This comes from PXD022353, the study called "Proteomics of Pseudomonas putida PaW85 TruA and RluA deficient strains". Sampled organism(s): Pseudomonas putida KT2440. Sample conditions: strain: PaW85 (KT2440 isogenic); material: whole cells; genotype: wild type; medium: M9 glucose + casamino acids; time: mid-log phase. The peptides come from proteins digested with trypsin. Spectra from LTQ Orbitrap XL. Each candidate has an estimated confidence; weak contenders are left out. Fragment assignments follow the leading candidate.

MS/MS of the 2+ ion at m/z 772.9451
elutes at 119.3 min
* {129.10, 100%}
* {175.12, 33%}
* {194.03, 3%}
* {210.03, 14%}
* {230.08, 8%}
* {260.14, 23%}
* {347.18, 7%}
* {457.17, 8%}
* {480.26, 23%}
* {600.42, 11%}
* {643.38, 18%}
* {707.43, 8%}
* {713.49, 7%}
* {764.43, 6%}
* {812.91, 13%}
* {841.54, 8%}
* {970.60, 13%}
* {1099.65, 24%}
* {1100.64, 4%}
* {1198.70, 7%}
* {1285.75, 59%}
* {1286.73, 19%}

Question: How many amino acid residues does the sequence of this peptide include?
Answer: The peptide is 13 residues long.

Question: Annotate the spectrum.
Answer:
| m/z | ion |
|---|---|
| 175.12 | y1 |
| 600.42 | y5 |
| 713.49 | y6 |
| 970.60 | y8 |
| 1099.65 | y9 |
| 1198.70 | y10 |
| 1285.75 | y11 |
| 643.38 | y11++ |
| 707.43 | y12++ |
| 260.14 | b2 |
| 347.18 | b3 |
| 764.43 | precursor-NH3++ |

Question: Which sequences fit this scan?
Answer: MKSVEEQLALIKR
Probability correct: 99%
Runners-up: -

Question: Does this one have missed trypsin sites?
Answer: The enzyme failed to cut after K2 and K12, giving a count of 2.

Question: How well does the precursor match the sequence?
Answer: Error 0.0 ppm vs. calculated m/z 772.9451.

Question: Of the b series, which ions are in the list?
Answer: b2 and b3.